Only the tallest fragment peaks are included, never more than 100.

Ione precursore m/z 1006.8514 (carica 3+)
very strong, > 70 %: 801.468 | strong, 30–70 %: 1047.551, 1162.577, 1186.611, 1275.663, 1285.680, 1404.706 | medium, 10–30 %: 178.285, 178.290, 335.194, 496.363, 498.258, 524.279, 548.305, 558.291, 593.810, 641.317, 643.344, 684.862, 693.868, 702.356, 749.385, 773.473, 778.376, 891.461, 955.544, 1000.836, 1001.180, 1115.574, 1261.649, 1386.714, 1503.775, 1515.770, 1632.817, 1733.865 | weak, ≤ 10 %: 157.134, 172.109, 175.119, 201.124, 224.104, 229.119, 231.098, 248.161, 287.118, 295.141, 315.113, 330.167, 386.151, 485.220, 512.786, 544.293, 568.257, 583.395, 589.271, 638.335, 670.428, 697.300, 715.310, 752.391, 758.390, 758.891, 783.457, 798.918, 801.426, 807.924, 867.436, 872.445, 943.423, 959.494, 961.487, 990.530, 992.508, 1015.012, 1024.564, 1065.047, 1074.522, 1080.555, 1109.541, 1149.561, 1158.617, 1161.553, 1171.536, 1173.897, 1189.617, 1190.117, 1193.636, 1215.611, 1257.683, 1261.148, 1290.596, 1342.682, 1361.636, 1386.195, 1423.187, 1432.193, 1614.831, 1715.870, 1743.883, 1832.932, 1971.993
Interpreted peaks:
b7+	801.468
y10+	1162.577
y12+	1404.706
b11+	1186.611
y9+	1047.551
b12+	1285.680
y11+	1275.663
y6+	778.376
y9++	524.279
y7+	891.461
y15+	1733.865
precursor-NH3+++	1001.180
y13+	1503.775
b13-H2O++	684.862
b14+	1515.770
b13++	693.868
b11++	593.810
y5+	641.317
b12++	643.344
a7+	773.473
b14-H2O++	749.385
b4+	496.363
y14+	1632.817
y3+	335.194
b10+	1115.574
y4+	498.258
b9+	955.544
b10++	558.291
b24++	1342.682
a12+	1257.683
b18+	1971.993
a11+	1158.617
b6+	670.428
int PGC[Carbamidomethyl]AV	485.220
y20++	1109.541
b14++ isotope	758.891
b14++	758.390
b15+	1614.831
int PGC[Carbamidomethyl]A	386.151
b16+	1743.883
int TE	231.098
b15++	807.924
y15++	867.436
b22++ isotope	1190.117
int PGC[Carbamidomethyl]	315.113
y13++	752.391
b16++	872.445
b5+	583.395
int VTE	330.167
int LS	201.124
int EV	229.119
b19++	1015.012
y11++	638.335
b25++	1386.195
y8+	990.530
b23++	1261.148
b22++	1189.617
y2+	248.161
y15-H2O+	1715.870
b7-H2O+	783.457
b15-H2O++	798.918
y16+	1832.932
Hits:
1. RILLSSMPGC[Carbamidomethyl]AVTEVEIDGVLHE[Methyl]YSTK - 0.90
Elemental formula: C131H216N34O43S2
Precursor error: +4.0 ppm
Explained intensity: 77%
Bonds covered: 21 of 26
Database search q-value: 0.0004
Precursor neutral mass: 3017.532 Da

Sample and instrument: Organism of origin: Escherichia coli. The digest was prepared with trypsin. The spectra come from Orbitrap Fusion Lumos, and fragmentation was by HCD.